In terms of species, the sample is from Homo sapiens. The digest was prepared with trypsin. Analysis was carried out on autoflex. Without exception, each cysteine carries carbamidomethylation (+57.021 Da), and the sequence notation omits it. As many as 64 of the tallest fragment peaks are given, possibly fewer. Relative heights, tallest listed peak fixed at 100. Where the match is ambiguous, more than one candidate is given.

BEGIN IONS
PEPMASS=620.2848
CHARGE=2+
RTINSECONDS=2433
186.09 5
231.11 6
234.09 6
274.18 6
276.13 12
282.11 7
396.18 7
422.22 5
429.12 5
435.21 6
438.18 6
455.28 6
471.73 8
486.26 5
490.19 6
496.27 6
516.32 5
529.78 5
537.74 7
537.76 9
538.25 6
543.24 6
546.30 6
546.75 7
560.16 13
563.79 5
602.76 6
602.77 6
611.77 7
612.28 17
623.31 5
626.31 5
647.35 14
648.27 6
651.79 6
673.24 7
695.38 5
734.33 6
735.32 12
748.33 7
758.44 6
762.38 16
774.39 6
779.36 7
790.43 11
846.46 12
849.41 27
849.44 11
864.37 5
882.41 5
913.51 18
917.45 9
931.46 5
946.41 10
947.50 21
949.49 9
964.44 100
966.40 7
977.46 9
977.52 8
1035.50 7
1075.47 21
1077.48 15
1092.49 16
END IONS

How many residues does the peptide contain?
10 residues.

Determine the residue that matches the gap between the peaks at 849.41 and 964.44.
A gap of 115.03 fits aspartate (D), residue mass 115.03.

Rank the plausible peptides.
FQDSDMLEVR
Conf.: firm

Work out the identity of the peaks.
276.13 [b(2)], 516.32 [y(4)], 537.74 [y(9)-H2O 2+], 546.75 [y(9) 2+], 611.77 [precursor-NH3 2+], 647.35 [y(5)], 762.38 [y(6)], 849.41 [y(7)], 946.41 [y(8)-H2O], 964.44 [y(8)], 966.40 [b(8)], 1075.47 [y(9)-NH3], 1092.49 [y(9)]

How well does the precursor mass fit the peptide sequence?
Error in ppm: -4.1 (calculated m/z 620.2873).